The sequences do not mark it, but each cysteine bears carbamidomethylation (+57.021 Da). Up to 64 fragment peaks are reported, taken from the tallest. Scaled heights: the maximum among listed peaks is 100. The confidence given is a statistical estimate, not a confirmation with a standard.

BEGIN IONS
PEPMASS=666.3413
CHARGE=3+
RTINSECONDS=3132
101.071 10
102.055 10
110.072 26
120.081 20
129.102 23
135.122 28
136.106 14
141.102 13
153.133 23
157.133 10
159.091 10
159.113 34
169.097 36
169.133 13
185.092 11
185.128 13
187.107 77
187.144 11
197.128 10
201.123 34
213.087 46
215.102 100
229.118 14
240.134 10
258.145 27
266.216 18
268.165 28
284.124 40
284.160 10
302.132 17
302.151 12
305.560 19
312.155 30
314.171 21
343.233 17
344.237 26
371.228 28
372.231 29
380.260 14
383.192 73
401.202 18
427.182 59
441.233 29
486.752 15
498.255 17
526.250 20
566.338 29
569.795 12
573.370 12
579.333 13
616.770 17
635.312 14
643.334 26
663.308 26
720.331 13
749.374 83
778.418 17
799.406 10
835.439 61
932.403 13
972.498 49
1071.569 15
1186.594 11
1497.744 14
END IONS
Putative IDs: {"VDVSVPDVDVHGPDWNLK[+6.0201]": "99%"}
Formula: C83[13C]6H135N23O29
Monoisotopic mass: 1995.9997 Da
Mass error: +1.2 ppm
Matched intensity: 64%
Backbone bonds with an ion: 14 of 17
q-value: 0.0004
Organism: Mus musculus
Precursor neutral mass: 1996.002 Da
Order taken from the database: V1-D2, P6-D7, P13-D14
Peak annotations:
m/z 215.102: b(2)
m/z 749.374: y(13)++
m/z 187.107: a(2)
m/z 383.192: b(4)-H2O
m/z 835.439: y(7)
m/z 427.182: PDVD internal
m/z 972.498: y(8)
m/z 213.087: PD internal
m/z 284.124: DVS-H2O internal
m/z 312.155: VPD internal
m/z 566.338: y(4)
m/z 135.122: y(1)-H2O
m/z 663.308: PDVDVH internal
m/z 643.334: y(11)++
m/z 110.072: Imm-H
m/z 153.133: y(1)
m/z 314.171: b(3)
m/z 526.250: PDVDV internal
m/z 401.202: b(4)
m/z 266.216: y(2)
m/z 778.418: y(6)
m/z 302.132: DVS internal
m/z 486.752: y(8)++
m/z 1071.569: y(9)
m/z 1497.744: y(13)
m/z 136.106: y(1)-NH3
m/z 380.260: y(3)
m/z 169.133: VP-CO internal
m/z 185.092: PD-CO internal
m/z 1186.594: y(10)
m/z 197.128: VP internal
m/z 159.091: Imm-W
m/z 284.160: SVP internal

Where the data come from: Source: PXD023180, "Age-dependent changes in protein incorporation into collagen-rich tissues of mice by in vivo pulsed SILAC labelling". The material is from Mus musculus. Experimental condition: treatment: pulsed SILAC heavy lysine diet. Proteolysis was carried out with trypsin. For these spectra the fragmentation method was HCD.